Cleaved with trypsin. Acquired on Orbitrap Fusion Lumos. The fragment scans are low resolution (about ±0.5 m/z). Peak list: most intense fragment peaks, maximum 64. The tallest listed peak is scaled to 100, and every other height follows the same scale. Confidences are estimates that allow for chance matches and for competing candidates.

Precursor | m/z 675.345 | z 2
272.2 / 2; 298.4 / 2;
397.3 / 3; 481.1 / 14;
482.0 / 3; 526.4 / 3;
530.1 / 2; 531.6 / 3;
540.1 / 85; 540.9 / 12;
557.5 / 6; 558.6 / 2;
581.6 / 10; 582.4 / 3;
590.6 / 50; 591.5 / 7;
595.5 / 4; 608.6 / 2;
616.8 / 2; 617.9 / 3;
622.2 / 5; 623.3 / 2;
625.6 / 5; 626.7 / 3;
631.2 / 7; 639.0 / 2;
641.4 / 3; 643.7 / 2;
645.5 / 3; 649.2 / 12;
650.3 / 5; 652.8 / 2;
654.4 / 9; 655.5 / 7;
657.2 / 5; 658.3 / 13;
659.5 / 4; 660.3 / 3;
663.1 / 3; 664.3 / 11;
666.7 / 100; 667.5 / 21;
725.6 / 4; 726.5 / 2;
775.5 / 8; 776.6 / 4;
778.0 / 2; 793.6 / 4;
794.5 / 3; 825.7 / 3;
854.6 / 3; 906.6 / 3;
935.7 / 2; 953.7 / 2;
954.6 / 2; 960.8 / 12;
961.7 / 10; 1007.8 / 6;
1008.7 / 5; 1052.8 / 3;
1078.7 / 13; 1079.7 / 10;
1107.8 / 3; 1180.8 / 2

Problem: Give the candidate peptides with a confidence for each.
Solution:
#1 VATPQQAQEVHAA | high

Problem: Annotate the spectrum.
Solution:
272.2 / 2 [b3]; 298.4 / 2 [y3];
397.3 / 3 [y4]; 481.1 / 14 [?];
482.0 / 3 [?]; 526.4 / 3 [y5];
530.1 / 2 [?]; 531.6 / 3 [?];
540.1 / 85 [y10^2]; 540.9 / 12 [?];
557.5 / 6 [?]; 558.6 / 2 [?];
581.6 / 10 [y11-18^2]; 582.4 / 3 [?];
590.6 / 50 [y11^2]; 591.5 / 7 [?];
595.5 / 4 [?]; 608.6 / 2 [?];
616.8 / 2 [?]; 617.9 / 3 [?];
622.2 / 5 [?]; 623.3 / 2 [?];
625.6 / 5 [b6]; 626.7 / 3 [?];
631.2 / 7 [?]; 639.0 / 2 [?];
641.4 / 3 [?]; 643.7 / 2 [?];
645.5 / 3 [?]; 649.2 / 12 [?];
650.3 / 5 [?]; 652.8 / 2 [?];
654.4 / 9 [y6]; 655.5 / 7 [?];
657.2 / 5 [?]; 658.3 / 13 [?];
659.5 / 4 [?]; 660.3 / 3 [?];
663.1 / 3 [?]; 664.3 / 11 [?];
666.7 / 100 [precursor-18^2]; 667.5 / 21 [?];
725.6 / 4 [y7]; 726.5 / 2 [y7 M+1];
775.5 / 8 [?]; 776.6 / 4 [?];
778.0 / 2 [?]; 793.6 / 4 [?];
794.5 / 3 [?]; 825.7 / 3 [?];
854.6 / 3 [?]; 906.6 / 3 [?];
935.7 / 2 [b9-18]; 953.7 / 2 [b9];
954.6 / 2 [?]; 960.8 / 12 [?];
961.7 / 10 [?]; 1007.8 / 6 [?];
1008.7 / 5 [?]; 1052.8 / 3 [b10];
1078.7 / 13 [y10]; 1079.7 / 10 [y10 M+1];
1107.8 / 3 [?]; 1180.8 / 2 [?]

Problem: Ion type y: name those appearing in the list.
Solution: y3, y4, y5, y6, y7, y10 and y11.